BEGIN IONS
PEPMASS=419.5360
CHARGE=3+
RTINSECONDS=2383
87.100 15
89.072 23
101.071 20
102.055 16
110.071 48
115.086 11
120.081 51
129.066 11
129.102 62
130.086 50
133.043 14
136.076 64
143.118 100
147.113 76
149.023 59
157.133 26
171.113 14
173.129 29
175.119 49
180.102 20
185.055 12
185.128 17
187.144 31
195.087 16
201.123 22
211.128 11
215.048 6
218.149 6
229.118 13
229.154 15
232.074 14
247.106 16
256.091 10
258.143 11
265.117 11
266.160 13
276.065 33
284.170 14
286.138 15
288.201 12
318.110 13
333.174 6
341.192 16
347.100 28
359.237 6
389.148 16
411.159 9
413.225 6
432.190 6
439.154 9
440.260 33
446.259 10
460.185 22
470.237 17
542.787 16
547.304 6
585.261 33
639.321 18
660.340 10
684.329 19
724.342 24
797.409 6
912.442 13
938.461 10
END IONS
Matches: {"IAC(cam)DLVDEGHK": "99%"}
Mods: carbamidomethylation on C3 | Formula: C52H85N15O19S | Theoretical neutral mass: 1255.5867 Da | Precursor mass error: -0.4 ppm | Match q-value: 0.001
Peak identities: {"102.06": "imm(E)", "110.07": "imm(H)", "129.10": "y1-H2O", "130.09": "y1-NH3", "133.04": "imm(C(cam))", "147.11": "y1", "157.13": "a2", "185.13": "b2", "266.16": "y2-H2O", "284.17": "y2", "341.19": "y3", "347.10": "int(AC(cam)D)", "389.15": "int(C(cam)DL)", "432.19": "a4", "439.15": "int(DEGH)", "460.19": "b4", "470.24": "y4", "585.26": "y5", "684.33": "y6", "797.41": "y7", "912.44": "y8"}

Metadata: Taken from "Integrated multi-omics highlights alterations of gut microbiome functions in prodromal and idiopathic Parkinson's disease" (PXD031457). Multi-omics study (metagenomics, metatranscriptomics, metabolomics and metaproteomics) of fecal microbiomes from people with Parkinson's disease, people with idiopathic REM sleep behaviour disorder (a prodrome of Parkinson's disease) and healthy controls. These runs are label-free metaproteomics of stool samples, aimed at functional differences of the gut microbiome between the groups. The peptides come from proteins digested with trypsin. Instrument | Q Exactive HF.